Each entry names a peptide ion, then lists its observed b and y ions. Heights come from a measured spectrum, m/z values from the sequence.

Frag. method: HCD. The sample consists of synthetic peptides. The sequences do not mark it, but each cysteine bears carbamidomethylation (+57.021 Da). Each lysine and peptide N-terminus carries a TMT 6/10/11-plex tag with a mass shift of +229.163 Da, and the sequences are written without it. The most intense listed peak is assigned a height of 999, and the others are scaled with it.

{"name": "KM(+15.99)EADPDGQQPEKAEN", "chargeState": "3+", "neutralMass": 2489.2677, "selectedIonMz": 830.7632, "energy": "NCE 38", "mass": [294.218, 432.257, 458.750, 467.775, 525.289, 587.428, 631.329, 659.839, 690.398, 723.869, 787.898, 819.441, 916.494, 1044.552, 1049.570, 1229.632, 1441.712], "i": [43, 65, 109, 43, 999, 87, 217, 43, 152, 130, 87, 65, 847, 65, 109, 109, 87], "ann": ["b1(2+)", "b3(2+)", "y6(2+)", "b4(2+)", "b5(2+)", "b1", "b7(2+)", "b8(2+)", "y4", "b9(2+)", "b10(2+)", "y5", "y6", "y7", "b5", "y9", "y11"]}

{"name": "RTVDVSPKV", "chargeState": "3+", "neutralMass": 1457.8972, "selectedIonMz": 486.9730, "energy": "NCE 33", "mass": [193.639, 244.163, 286.702, 293.697, 330.218, 351.211, 400.745, 444.261, 475.344, 572.397, 659.429, 701.414, 758.497, 800.483, 887.515], "i": [10, 30, 140, 10, 40, 999, 70, 200, 70, 320, 110, 40, 150, 10, 20], "ann": ["b1(2+)", "b2(2+)", "y3(2+)", "b3(2+)", "y4(2+)", "b4(2+)", "b5(2+)", "b6(2+)", "y2", "y3", "y4", "b4", "y5", "b5", "b6"]}

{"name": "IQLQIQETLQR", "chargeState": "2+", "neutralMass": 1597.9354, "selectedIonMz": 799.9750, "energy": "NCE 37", "mass": [175.119, 303.178, 343.254, 416.262, 471.313, 517.309, 584.397, 646.352, 712.456, 774.410, 825.540, 887.495, 953.598, 1015.553, 1082.641, 1128.637, 1183.688, 1256.696, 1296.772], "i": [679, 110, 849, 110, 939, 490, 460, 120, 999, 240, 519, 280, 270, 350, 270, 410, 170, 729, 60], "ann": ["y1", "y2", "b1", "y3", "b2", "y4", "b3", "y5", "b4", "y6", "b5", "y7", "b6", "y8", "b7", "y9", "b8", "y10", "b9"]}

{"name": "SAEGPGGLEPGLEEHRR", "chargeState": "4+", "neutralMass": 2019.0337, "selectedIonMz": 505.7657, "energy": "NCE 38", "mass": [175.119, 234.643, 299.164, 317.202, 331.220, 331.846, 363.686, 388.239, 420.228, 448.738, 468.279, 482.920, 497.265, 517.282, 561.786, 574.303, 597.322, 618.328, 646.839, 675.350, 723.876, 726.364, 728.378, 752.387, 785.399, 896.470, 898.483, 993.522], "i": [170, 50, 20, 100, 10, 30, 20, 270, 20, 100, 60, 60, 999, 380, 130, 779, 30, 80, 240, 709, 60, 20, 60, 30, 210, 10, 20, 50], "ann": ["y1", "y3(2+)", "y4(2+)", "b1", "y2", "y8(3+)", "y5(2+)", "b2", "y6(2+)", "y7(2+)", "y3", "y13(3+)", "y8(2+)", "b3", "y9(2+)", "b4", "y4", "y10(2+)", "y11(2+)", "y12(2+)", "y13(2+)", "y5", "b6", "y14(2+)", "b7", "y7", "b8", "y8"]}

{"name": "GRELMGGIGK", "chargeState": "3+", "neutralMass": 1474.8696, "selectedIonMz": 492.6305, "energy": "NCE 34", "mass": [222.150, 273.694, 286.671, 343.213, 376.276, 408.734, 433.297, 437.244, 465.755, 522.297, 546.381, 550.808, 603.403, 685.419, 791.465, 904.549], "i": [55, 28, 139, 83, 250, 111, 999, 83, 194, 111, 111, 28, 139, 28, 83, 28], "ann": ["b2(2+)", "y3(2+)", "b3(2+)", "b4(2+)", "y1", "b5(2+)", "y2", "b6(2+)", "b7(2+)", "b8(2+)", "y3", "b9(2+)", "y4", "b4", "y6", "y7"]}

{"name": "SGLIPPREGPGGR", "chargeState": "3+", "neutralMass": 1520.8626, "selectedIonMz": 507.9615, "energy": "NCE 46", "mass": [175.119, 193.611, 232.140, 289.162, 317.202, 374.224, 386.215, 413.220, 443.236, 461.746, 475.803, 487.308, 518.288, 568.835, 572.279, 600.392, 603.341, 825.433, 922.485], "i": [290, 10, 10, 20, 90, 549, 80, 30, 310, 180, 20, 999, 20, 20, 160, 260, 10, 10, 50], "ann": ["y1", "y4(2+)", "y2", "y3", "b1", "b2", "y4", "y8(2+)", "y5", "y9(2+)", "b7(2+)", "b3", "y10(2+)", "b9(2+)", "y6", "b4", "y12(2+)", "y8", "y9"]}

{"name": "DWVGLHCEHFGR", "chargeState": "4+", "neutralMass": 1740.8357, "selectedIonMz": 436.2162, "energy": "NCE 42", "mass": [175.119, 232.140, 258.638, 314.805, 345.197, 379.209, 403.174, 471.704, 516.268, 531.276, 630.345, 645.310, 687.366, 800.450, 805.341, 942.400], "i": [170, 140, 40, 30, 999, 220, 30, 120, 190, 380, 40, 130, 120, 20, 280, 30], "ann": ["y1", "y2", "y4(2+)", "y7(3+)", "b1", "y3", "y6(2+)", "y7(2+)", "y4", "b2", "b3", "y5", "b4", "b5", "y6", "y7"]}